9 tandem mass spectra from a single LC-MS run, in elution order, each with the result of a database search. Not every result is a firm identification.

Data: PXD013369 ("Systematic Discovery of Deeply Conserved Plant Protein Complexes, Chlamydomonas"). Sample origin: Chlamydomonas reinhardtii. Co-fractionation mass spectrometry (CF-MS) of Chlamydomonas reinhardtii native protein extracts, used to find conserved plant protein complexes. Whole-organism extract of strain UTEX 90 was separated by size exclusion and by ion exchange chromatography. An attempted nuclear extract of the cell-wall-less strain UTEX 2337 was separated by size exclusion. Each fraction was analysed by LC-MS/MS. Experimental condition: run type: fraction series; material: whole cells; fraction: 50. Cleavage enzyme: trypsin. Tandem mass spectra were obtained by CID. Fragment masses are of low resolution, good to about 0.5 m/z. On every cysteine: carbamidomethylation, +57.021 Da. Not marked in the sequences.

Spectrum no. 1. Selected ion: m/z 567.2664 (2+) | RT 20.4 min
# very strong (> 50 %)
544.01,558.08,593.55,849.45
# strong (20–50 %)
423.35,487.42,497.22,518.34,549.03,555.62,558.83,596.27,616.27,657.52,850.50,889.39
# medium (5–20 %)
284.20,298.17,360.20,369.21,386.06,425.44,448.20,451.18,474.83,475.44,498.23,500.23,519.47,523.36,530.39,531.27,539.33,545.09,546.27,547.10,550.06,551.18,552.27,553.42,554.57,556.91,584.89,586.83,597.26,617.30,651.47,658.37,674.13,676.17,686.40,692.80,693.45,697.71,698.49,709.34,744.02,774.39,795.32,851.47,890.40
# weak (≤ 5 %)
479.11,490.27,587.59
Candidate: MLDGTPTEGGR, probable, 90%
Matched intensity: 22%
Protein: Peptidase M11 gametolysin domain-containing protein (CHLRE_09g396772v5, A0A2K3DEM9)
Fragment assignments:
b3 360.20
a5 490.27
b5-H2O 500.23
b5 518.34
b5 13C 519.47
parent-H2O++ 558.08
y6 616.27
y6 13C 617.30
y8 774.39
y9 889.39
y9 13C 890.40

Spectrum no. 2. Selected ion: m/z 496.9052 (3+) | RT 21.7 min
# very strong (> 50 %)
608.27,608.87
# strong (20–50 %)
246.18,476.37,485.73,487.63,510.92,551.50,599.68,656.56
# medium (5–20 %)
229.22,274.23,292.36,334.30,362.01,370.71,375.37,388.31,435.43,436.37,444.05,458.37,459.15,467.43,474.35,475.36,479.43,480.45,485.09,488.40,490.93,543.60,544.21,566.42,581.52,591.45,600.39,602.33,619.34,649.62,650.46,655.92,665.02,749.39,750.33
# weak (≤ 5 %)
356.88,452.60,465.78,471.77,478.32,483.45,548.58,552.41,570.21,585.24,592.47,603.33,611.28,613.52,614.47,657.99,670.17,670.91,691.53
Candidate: CLNSQHFQVAER, secure, 99%
Matched intensity: 31%
Protein: Serine/threonine protein phosphatase 2A regulatory subunit (CHLRE_13g567800v5, A8HS05)
Fragment assignments:
a2 246.18
b2 274.23
b6++ 370.71
y3 or y6++ 375.37
b3 388.31
y4 474.35
y9++ 551.50
y5 602.33
y10++ 608.27
b11++ 657.99
y11++ 665.02
y6 749.39

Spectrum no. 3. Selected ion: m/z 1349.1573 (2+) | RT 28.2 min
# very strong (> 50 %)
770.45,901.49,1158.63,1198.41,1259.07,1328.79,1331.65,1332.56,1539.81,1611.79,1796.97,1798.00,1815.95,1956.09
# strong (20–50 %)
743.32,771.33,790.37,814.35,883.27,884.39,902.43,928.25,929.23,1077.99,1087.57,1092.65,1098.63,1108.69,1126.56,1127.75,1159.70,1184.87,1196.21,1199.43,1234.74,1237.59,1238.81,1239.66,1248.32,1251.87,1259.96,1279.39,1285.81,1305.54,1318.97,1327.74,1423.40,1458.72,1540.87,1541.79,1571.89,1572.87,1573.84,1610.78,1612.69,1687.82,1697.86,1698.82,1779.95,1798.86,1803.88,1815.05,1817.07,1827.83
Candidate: AASSQVHSDKDLSNVASVSAGGNPDVGK, probable, 90%
Matched intensity: 35%
Protein: Uncharacterized protein (CHLRE_07g339150v5, A8ITH8)
Fragment assignments:
y8 743.32
b15++ 770.45
y9 814.35
y10 901.49
y10 13C 902.43
y22++ 1077.99
y12 1087.57
a11 1098.63
b11-H2O 1108.69
b11 1126.56
b11 13C 1127.75
y13 1158.63
y13 13C 1159.70
y25++ 1234.74
b12 1239.66
y16 1458.72
b15 1539.81
b15 13C 1540.87
y17 1571.89
b16 1610.78
b17 1697.86
b18 1796.97
y19 1815.05

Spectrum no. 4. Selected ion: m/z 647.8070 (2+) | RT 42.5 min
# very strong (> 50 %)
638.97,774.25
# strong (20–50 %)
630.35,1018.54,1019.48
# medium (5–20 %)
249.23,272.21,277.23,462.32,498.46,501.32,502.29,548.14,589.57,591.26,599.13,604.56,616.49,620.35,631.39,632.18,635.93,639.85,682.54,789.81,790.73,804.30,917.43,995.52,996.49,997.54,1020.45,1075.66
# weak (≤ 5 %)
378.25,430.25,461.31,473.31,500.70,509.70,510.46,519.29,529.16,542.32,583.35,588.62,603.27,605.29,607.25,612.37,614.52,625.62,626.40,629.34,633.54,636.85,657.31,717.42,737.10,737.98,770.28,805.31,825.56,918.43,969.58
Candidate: LYTLM[+15.9949]DTYMK, probable, 95%
Matched intensity: 33%
Fragment assignments:
a2 249.23
b2 277.23
b3 378.25
b4-H2O 473.31
y4 542.32
b5-H2O 620.35
parent-H2O++ 638.97
y5 657.31
y6 804.30
y6 13C 805.31
y7 917.43
y7 13C 918.43
y8 1018.54
y8 13C 1019.48

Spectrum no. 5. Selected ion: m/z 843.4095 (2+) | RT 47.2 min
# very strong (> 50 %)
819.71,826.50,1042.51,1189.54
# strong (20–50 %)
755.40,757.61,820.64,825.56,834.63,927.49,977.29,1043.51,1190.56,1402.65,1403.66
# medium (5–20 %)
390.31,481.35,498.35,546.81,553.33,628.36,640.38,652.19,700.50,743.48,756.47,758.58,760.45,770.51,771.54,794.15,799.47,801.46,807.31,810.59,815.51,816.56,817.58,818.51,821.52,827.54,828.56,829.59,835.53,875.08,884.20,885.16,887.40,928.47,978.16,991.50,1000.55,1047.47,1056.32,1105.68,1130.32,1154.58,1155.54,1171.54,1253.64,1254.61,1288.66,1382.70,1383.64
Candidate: FREVYSFAYNFSR, probable, 90%
Matched intensity: 12%
Protein: Defective in cullin neddylation protein (CHLRE_12g487400v5, A0A2K3D2D4)
Fragment assignments:
parent-H2O++ 834.63
y7-NH3 887.40
y8 991.50
b8 1000.55
y9 1154.58
y9 13C 1155.54
y10 1253.64
y10 13C 1254.61
y11 1382.70
y11 13C 1383.64

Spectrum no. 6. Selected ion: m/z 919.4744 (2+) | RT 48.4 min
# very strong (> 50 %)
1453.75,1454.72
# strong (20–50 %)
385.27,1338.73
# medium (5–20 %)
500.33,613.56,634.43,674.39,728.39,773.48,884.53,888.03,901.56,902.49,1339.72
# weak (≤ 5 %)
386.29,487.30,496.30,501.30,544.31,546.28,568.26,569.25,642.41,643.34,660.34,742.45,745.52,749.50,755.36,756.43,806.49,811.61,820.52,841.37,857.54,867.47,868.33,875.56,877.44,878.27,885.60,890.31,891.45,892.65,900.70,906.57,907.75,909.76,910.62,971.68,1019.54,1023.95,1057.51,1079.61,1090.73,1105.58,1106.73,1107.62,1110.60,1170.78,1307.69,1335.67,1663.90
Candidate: VVWVEEPDRLDDPLR, secure, 99%
Matched intensity: 60%
Protein: Uncharacterized protein (CHLRE_04g217750v5, A0A2K3DTD7)
Fragment assignments:
y3 or b3 385.27
y4 500.33
y4 13C 501.30
y6 728.39
b6 742.45
y13++ 820.52
y7-NH3 867.47
y7 884.53
y7 13C 885.60
y9-NH3 1079.61
b9 1110.60
b11 1338.73
b11 13C 1339.72
y12 1453.75
y12 13C 1454.72
b14 1663.90

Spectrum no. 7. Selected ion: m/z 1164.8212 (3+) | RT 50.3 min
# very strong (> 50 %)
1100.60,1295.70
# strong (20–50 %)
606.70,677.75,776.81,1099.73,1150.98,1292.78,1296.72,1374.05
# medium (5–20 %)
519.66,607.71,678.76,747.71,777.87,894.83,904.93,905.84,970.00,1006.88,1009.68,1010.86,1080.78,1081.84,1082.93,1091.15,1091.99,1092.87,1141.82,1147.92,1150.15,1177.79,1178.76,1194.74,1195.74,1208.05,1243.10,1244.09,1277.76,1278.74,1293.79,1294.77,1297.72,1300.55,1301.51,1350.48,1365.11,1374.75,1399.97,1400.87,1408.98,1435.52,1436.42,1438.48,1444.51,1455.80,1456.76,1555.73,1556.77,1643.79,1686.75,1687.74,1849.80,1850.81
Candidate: VDTCAAEFDANTPYM[+15.9949]YSTYDGNTEVAATNER, probable, 90%
Matched intensity: 27%
Protein: Carbamoyl phosphate synthase arginine-specific large chain, chloroplastic (CHLRE_08g358580v5, A0A2K3DGA4)
Fragment assignments:
b9 1009.68
b9 13C 1010.86
b10 1080.78
y19++ 1099.73
y20++ 1150.15
b11 1194.74
b11 13C 1195.74
b12-H2O 1277.76
b12 1295.70
b12 13C 1296.72
y24++ 1374.05
b13-H2O 1374.75
y25++ 1438.48
b14 1555.73

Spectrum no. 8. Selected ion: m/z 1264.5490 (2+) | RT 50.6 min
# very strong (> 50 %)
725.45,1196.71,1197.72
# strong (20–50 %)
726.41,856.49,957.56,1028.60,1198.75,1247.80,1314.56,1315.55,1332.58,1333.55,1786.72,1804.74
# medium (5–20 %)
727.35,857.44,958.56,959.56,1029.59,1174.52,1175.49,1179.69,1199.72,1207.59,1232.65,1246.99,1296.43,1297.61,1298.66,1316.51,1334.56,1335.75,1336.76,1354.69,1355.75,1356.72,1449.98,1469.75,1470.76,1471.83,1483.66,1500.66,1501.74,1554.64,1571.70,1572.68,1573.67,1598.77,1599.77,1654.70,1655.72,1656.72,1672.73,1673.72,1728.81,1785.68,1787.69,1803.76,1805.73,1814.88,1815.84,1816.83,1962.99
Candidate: MGCFAFSEEDGTPAATMPEQVPR, secure, 99%
Matched intensity: 62%
Protein: Uncharacterized protein (CHLRE_06g278142v5, A0A2K3DNZ6)
Fragment assignments:
y6 725.45
y6 13C 726.41
y7 856.49
y7 13C 857.44
y8 957.56
y8 13C 958.56
y9 1028.60
y9 13C 1029.59
b10 1174.52
y11-NH3 1179.69
y11 1196.71
y11 13C 1197.72
y12 1297.61
y12 13C 1298.66
b12-H2O 1314.56
b12 1332.58
b12 13C 1333.55
y13-H2O 1336.76
y13 1354.69
y14 1469.75
b14 1500.66
b15-NH3 1554.64
b15 1571.70
b15 13C 1572.68
y15 1598.77
b16-H2O 1654.70
b16 1672.73
b17-H2O 1785.68
b17 1803.76
y17 1814.88
y17 13C 1815.84

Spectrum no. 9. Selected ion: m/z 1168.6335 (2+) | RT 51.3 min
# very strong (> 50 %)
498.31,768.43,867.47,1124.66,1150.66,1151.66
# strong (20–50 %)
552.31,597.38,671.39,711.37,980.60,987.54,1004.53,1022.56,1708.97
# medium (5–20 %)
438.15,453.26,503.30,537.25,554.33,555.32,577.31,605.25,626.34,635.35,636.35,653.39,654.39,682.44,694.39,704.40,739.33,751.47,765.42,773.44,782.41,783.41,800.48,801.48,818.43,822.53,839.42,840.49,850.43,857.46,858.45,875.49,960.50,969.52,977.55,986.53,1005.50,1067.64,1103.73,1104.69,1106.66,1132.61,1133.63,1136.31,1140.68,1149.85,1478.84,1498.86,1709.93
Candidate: MRSVALLSASAAPRGVPAPACPR as its M+1 isotope, favoured, 75%
Fragment assignments:
y4 503.30
y6-H2O 653.39
y6-NH3 654.39
y6 671.39
y15++ 739.33
y7-NH3 751.47
y7 768.43
y17++ 839.42
b8-H2O 840.49
y8-NH3 850.43
y8 867.47
b12-H2O 1140.68